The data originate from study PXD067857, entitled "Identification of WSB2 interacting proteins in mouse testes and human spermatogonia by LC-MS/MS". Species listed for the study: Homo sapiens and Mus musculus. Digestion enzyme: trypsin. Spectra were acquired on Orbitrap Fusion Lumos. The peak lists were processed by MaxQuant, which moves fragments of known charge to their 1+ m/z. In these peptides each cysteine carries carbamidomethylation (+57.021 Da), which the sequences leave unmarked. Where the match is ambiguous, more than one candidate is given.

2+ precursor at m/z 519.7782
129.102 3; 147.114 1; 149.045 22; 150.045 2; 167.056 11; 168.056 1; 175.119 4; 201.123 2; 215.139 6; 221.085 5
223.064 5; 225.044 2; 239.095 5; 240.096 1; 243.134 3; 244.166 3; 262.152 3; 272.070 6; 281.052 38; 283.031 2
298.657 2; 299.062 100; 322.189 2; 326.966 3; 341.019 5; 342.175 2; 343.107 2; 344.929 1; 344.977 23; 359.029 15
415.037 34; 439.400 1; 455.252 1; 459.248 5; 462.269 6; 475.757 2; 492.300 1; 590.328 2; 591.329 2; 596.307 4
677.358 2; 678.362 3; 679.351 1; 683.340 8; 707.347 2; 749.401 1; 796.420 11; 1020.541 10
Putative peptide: ELLSHHFR (very likely, 90%)
PTMs: none
Molecular formula: C47H71N15O12
Calculated monoisotopic mass: 1037.5407 Da
Error: +1.1 ppm
Share of listed intensity explained: 12%
Backbone bonds with an ion: 6 of 7
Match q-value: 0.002
From protein: Nuclear receptor coactivator 3 (NCOA3, Q9Y6Q9)
Position in protein: 1232-1239
Fragment assignments: 175.119 [y1+], 322.189 [y2+], 459.248 [y3+], 596.307 [y4+], 298.657 [y4++], 683.340 [y5+], 342.175 [y5++], 796.420 [y6+], 243.134 [b2+], 215.139 [a2+]